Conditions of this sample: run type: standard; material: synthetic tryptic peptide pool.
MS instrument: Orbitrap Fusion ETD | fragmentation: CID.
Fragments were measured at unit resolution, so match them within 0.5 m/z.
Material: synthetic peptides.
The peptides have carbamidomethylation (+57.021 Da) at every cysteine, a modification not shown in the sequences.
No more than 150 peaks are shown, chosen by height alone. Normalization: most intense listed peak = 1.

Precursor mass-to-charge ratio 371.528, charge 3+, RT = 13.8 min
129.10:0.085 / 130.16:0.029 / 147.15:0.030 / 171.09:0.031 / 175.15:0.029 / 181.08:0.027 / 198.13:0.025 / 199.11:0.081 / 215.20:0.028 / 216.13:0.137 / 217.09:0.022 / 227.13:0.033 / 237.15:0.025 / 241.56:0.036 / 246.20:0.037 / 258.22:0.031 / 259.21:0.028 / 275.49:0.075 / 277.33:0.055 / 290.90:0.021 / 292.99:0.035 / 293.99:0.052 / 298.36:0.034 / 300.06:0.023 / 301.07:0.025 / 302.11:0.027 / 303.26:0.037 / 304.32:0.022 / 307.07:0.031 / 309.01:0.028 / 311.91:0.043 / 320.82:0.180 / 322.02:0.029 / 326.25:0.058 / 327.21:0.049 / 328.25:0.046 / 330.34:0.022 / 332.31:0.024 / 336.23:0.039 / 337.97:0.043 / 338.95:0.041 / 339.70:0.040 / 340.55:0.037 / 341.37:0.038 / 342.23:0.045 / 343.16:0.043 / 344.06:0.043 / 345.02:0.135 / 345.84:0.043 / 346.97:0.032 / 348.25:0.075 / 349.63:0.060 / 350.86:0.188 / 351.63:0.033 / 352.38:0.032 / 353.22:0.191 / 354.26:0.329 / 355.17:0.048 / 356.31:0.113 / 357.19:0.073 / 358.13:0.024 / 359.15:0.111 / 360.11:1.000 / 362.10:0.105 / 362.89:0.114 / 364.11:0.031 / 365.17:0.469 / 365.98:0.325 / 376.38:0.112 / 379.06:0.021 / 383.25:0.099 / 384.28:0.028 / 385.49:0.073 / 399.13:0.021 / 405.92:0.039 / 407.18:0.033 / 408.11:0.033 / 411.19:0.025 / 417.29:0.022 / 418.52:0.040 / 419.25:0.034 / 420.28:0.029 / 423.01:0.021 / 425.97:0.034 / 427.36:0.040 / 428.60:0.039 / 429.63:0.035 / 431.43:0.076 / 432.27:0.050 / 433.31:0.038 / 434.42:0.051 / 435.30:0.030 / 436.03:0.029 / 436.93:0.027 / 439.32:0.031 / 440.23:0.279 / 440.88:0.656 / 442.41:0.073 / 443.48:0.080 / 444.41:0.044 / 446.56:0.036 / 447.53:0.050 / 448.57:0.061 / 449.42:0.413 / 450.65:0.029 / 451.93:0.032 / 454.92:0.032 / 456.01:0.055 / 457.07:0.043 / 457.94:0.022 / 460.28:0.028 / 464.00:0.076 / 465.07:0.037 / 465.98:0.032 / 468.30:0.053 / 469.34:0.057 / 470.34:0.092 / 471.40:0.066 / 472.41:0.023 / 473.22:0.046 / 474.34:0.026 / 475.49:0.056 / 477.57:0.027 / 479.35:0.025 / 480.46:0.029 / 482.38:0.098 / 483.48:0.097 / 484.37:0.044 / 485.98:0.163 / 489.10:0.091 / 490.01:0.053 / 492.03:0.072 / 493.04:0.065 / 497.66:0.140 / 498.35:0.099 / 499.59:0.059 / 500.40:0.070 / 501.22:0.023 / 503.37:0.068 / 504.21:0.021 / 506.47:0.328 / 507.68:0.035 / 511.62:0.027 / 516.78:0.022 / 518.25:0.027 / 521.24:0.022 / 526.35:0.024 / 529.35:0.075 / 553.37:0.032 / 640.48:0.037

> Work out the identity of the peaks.
383.25 y_3 +HVK, 482.38 y_4 +V, 320.82 y_6++ +SA, 449.42 y_8++ +QE, 506.47 y_9++ +N, 216.13 b_2 +TN, 129.10 y_1-H2O, 199.11 b_2-NH3, 384.28 y_3 isotope

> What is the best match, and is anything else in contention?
{"TNQESAVHVK": "99%"}

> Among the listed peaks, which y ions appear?
y3, y4, y6, y8 and y9.

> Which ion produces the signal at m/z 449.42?
The identity of the m/z 449.42 peak is y_8++: the last 8 residues (QESAVHVK), charge 2+.

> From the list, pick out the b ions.
b2.